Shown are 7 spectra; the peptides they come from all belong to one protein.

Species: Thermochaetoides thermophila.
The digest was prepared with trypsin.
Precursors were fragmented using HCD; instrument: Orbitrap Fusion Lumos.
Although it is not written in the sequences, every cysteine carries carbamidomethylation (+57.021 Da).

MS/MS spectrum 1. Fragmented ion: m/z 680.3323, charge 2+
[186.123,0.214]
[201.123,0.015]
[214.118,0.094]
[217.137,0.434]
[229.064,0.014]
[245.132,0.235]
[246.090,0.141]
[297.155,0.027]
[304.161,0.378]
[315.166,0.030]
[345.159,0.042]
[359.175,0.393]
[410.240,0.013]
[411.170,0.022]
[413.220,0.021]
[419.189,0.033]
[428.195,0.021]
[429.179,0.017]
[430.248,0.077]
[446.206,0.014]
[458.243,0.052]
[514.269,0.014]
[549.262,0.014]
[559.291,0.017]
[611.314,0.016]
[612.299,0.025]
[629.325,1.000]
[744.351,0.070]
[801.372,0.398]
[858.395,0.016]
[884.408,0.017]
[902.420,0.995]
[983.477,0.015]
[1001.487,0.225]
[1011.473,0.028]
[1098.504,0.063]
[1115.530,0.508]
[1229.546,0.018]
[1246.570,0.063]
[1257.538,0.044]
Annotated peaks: [(186.123, "internal-NV-CO"), (201.123, "internal-VT"), (214.118, "internal-NV"), (217.137, "a2"), (245.132, "b2"), (246.090, "internal-MN"), (297.155, "internal-NVT-H2O"), (304.161, "y2"), (315.166, "internal-NVT"), (345.159, "internal-MNV"), (359.175, "b3"), (419.189, "y3"), (430.248, "a4"), (446.206, "internal-MNVT"), (458.243, "b4"), (549.262, "y10-H2O^2"), (559.291, "b5"), (611.314, "y5-H2O"), (612.299, "y5-NH3"), (629.325, "y5"), (744.351, "y6"), (801.372, "y7"), (884.408, "y8-H2O"), (902.420, "y8"), (983.477, "y9-H2O"), (1001.487, "y9"), (1098.504, "y10-NH3"), (1115.530, "y10"), (1229.546, "y11-NH3"), (1246.570, "y11")]
Possible peptides:
#1 IMNVTGDPIDER, 99%

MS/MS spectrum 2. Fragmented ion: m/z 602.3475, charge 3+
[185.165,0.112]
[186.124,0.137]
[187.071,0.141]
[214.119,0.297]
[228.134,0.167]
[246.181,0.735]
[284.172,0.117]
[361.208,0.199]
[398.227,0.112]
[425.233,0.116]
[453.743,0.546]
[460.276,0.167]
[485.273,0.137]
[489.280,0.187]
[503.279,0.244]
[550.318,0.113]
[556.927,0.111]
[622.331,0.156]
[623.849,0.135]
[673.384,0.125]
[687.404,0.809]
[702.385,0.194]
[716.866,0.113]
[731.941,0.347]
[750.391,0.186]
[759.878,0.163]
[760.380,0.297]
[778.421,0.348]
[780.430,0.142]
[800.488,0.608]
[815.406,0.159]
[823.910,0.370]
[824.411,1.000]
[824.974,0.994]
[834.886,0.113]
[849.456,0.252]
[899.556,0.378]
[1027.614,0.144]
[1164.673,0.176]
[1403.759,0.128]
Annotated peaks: [(186.124, "a3"), (187.071, "internal-GE"), (214.119, "b3"), (228.134, "internal-QV"), (246.181, "y2"), (361.208, "y3"), (453.743, "b9^2"), (460.276, "y4"), (503.279, "b10^2"), (550.318, "y16^3"), (623.849, "b13^2"), (673.384, "b14^2"), (687.404, "y7"), (731.941, "y14^2"), (778.421, "b8"), (780.430, "b16^2"), (800.488, "y8"), (824.974, "y16^2"), (899.556, "y9"), (1027.614, "y10"), (1164.673, "y11")]
Possible peptides:
#1 GVGEGKIHQVIGAVVDVK, 99%

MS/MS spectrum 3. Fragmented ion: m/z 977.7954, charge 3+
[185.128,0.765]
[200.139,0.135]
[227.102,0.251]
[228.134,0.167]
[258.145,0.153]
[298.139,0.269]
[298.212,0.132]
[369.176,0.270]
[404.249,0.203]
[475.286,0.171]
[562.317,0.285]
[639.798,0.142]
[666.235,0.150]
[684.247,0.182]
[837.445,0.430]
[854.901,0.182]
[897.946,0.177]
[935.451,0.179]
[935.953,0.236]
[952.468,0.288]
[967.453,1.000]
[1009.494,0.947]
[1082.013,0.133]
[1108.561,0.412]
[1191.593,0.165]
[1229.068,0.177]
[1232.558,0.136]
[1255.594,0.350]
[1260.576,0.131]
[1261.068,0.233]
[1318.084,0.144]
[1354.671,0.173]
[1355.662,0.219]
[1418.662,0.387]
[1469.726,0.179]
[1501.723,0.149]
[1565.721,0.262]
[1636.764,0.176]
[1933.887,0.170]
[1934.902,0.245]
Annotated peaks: [(185.128, "b2"), (200.139, "internal-AK"), (227.102, "internal-PE"), (228.134, "internal-LN"), (258.145, "y2-H2O"), (298.139, "internal-PEA"), (298.212, "b3"), (369.176, "internal-PEAA"), (404.249, "y3"), (475.286, "y4"), (562.317, "y5"), (837.445, "y7"), (935.451, "y8-NH3"), (952.468, "y8"), (967.453, "y17^2"), (1009.494, "y9"), (1108.561, "y10"), (1191.593, "y11-CH4SO"), (1255.594, "y11"), (1418.662, "y12"), (1501.723, "y13-CH4SO"), (1565.721, "y13"), (1636.764, "y14"), (1933.887, "y17"), (1934.902, "y17 13C")]
Possible peptides:
#1 AILNGEGDDLPEAAFYM(ox)VGDFQSAKEK, 99%

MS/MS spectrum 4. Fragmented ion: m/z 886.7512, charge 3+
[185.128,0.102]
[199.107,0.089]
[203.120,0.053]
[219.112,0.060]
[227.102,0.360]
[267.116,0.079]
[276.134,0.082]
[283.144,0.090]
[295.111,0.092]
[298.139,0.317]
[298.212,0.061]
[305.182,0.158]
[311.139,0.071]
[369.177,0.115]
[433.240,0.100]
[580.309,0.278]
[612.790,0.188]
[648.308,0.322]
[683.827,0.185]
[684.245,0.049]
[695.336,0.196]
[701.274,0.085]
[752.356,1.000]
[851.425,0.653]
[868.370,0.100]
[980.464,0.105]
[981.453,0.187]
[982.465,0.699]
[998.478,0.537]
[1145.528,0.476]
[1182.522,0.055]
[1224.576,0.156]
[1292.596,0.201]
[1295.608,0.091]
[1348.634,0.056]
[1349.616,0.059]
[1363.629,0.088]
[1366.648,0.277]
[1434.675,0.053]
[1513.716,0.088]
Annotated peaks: [(185.128, "b2"), (199.107, "internal-PE-CO"), (219.112, "internal-AF"), (227.102, "internal-PE"), (267.116, "internal-YM-CO"), (276.134, "internal-FQ"), (283.144, "internal-FY-CO"), (295.111, "internal-YM"), (298.139, "internal-PEA"), (298.212, "b3"), (305.182, "y3"), (311.139, "internal-FY"), (369.177, "internal-PEAA"), (433.240, "y4"), (580.309, "y5"), (695.336, "y6"), (752.356, "y7"), (851.425, "y8"), (868.370, "b9-NH3"), (980.464, "b10-H2O"), (981.453, "b10-NH3"), (982.465, "y9"), (998.478, "b10"), (1145.528, "y10"), (1224.576, "b12"), (1292.596, "y11"), (1295.608, "b13"), (1348.634, "b14-H2O"), (1349.616, "b14-NH3"), (1363.629, "y12"), (1366.648, "b14"), (1434.675, "y13"), (1513.716, "b15")]
Possible peptides:
#1 AILNGEGDDLPEAAFYMVGDFQSAK, 99%

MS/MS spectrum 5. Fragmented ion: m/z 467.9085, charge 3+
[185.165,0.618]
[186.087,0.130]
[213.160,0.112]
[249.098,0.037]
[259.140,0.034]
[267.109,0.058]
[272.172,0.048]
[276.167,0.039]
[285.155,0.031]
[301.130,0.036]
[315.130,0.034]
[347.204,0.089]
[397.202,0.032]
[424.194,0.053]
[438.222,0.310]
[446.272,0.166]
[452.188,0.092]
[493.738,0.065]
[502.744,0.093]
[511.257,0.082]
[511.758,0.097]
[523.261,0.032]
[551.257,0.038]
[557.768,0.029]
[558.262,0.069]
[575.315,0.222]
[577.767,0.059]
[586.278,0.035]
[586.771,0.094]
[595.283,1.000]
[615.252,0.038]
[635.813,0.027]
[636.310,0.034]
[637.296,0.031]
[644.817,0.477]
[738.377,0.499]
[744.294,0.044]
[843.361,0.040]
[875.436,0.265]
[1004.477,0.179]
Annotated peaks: [(185.165, "a2"), (186.087, "internal-GQ"), (213.160, "b2"), (249.098, "internal-EH-H2O"), (259.140, "y2-NH3"), (267.109, "internal-EH"), (276.167, "y2"), (285.155, "internal-VGQ"), (301.130, "internal-HY"), (315.130, "internal-GQE"), (347.204, "y3"), (438.222, "y7^2"), (446.272, "y4"), (452.188, "internal-GQEH"), (493.738, "y8-H2O^2"), (502.744, "y8^2"), (557.768, "y9-H2O^2"), (558.262, "y9-NH3^2"), (575.315, "y5"), (586.278, "y10-H2O^2"), (586.771, "y10-NH3^2"), (595.283, "y10^2"), (635.813, "y11-H2O^2"), (636.310, "y11-NH3^2"), (644.817, "y11^2"), (738.377, "y6"), (875.436, "y7"), (1004.477, "y8")]
Possible peptides:
#1 IVGQEHYEVATR, 99%

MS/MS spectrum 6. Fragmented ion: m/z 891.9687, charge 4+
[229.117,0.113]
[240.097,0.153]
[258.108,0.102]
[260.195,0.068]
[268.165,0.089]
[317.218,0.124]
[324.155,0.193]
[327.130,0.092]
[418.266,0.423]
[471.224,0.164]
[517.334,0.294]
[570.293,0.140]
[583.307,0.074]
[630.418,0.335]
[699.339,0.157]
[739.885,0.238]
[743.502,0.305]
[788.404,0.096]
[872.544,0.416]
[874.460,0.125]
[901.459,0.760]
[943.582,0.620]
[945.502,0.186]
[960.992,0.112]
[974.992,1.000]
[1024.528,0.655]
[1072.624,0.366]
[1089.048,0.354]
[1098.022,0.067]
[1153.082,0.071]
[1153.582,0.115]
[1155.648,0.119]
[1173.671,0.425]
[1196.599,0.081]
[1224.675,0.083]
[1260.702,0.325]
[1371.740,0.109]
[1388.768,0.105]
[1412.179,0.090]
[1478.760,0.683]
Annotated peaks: [(229.117, "internal-VE"), (240.097, "internal-EQ-H2O"), (258.108, "internal-EQ"), (260.195, "y2"), (268.165, "b3"), (317.218, "y3"), (324.155, "internal-PPE"), (418.266, "y4"), (471.224, "internal-PPEF"), (517.334, "y5"), (570.293, "internal-PPEFV"), (583.307, "b6"), (630.418, "y6"), (699.339, "internal-PPEFVE"), (739.885, "b14^2"), (743.502, "y7"), (788.404, "b15^2"), (872.544, "y8"), (874.460, "b8"), (901.459, "b17^2"), (943.582, "y9"), (945.502, "b9"), (974.992, "b18^2"), (1024.528, "b19^2"), (1072.624, "y10"), (1089.048, "b20^2"), (1153.082, "b21^2"), (1153.582, "b21^2 13C"), (1155.648, "b11"), (1173.671, "y11"), (1196.599, "b22^2"), (1260.702, "y12"), (1371.740, "y13-NH3"), (1388.768, "y13"), (1478.760, "b14")]
Possible peptides:
#1 GPIVTDKYAPIHADPPEFVEQSTEAEILVTGIK, 99%

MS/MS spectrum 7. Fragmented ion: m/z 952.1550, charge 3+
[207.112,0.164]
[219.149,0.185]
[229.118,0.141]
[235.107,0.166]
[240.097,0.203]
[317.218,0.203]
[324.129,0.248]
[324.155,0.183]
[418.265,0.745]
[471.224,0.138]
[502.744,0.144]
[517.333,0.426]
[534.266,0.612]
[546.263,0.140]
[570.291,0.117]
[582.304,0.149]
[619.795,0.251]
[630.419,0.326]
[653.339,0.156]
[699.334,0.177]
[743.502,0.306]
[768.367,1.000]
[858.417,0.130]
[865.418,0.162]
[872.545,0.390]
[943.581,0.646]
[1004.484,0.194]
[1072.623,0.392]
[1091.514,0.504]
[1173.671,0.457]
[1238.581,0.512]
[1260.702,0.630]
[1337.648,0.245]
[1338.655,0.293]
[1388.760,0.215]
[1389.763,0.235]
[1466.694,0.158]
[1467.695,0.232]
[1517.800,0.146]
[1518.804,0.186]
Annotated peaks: [(207.112, "a2"), (229.118, "internal-VE"), (235.107, "b2"), (317.218, "y3"), (324.129, "internal-HAD"), (324.155, "internal-PPE"), (418.265, "y4"), (471.224, "internal-PPEF"), (517.333, "y5"), (534.266, "internal-PIHAD"), (546.263, "b10^2"), (570.291, "internal-PPEFV"), (582.304, "b5"), (619.795, "b11^2"), (630.419, "y6"), (653.339, "b6"), (699.334, "internal-PPEFVE"), (743.502, "y7"), (768.367, "b7"), (865.418, "b8"), (872.545, "y8"), (943.581, "y9"), (1072.623, "y10"), (1091.514, "b10"), (1173.671, "y11"), (1238.581, "b11"), (1260.702, "y12"), (1337.648, "b12"), (1338.655, "b12 13C"), (1388.760, "y13"), (1389.763, "y13 13C"), (1466.694, "b13"), (1467.695, "b13 13C"), (1517.800, "y14"), (1518.804, "y14 13C")]
Possible peptides:
#1 YAPIHADPPEFVEQSTEAEILVTGIK, 99%

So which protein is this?
ATP synthase subunit beta (CTHT_0006240, G0RYC9, Chaetomium thermophilum).

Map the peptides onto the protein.
GVGEGKIHQVIGAVVDVK (49-66), IMNVTGDPIDER (137-148), GPIVTDKYAPIHADPPEFVEQSTEAEILVTGIK (149-181), YAPIHADPPEFVEQSTEAEILVTGIK (156-181), IVGQEHYEVATR (404-415), AILNGEGDDLPEAAFYMVGDFQSAK (485-509), AILNGEGDDLPEAAFYMVGDFQSAKEK (485-511).

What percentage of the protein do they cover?
Out of 524 residues, 102; that is 19%.